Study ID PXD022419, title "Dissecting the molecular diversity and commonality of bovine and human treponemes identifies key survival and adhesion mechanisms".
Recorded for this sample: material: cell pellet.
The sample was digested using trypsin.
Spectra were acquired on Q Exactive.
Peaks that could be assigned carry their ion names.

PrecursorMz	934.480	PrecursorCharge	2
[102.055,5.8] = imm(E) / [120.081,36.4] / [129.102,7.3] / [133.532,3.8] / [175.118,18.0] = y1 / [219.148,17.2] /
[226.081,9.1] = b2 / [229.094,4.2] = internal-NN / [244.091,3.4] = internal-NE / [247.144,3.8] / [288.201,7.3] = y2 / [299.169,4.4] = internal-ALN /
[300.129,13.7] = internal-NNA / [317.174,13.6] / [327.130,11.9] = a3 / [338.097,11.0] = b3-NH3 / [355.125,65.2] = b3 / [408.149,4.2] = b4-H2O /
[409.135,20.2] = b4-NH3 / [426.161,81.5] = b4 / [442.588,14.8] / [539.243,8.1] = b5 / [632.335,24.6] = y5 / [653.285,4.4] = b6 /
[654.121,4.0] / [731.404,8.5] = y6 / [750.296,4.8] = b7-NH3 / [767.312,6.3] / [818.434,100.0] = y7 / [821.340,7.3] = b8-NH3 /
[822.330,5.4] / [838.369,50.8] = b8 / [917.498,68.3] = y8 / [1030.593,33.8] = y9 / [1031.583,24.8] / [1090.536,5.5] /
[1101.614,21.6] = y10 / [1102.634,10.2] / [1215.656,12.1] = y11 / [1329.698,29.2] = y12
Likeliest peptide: [Gln->pyro-Glu]-QNEALNNALVSVTNELR
Posterior probability: 0.99
Mods: cyclisation to pyroglutamate on the N-terminus; Theoretical neutral mass: 1866.9436 Da; Order not fixed by the main ion series: Q1-N2, T13-E15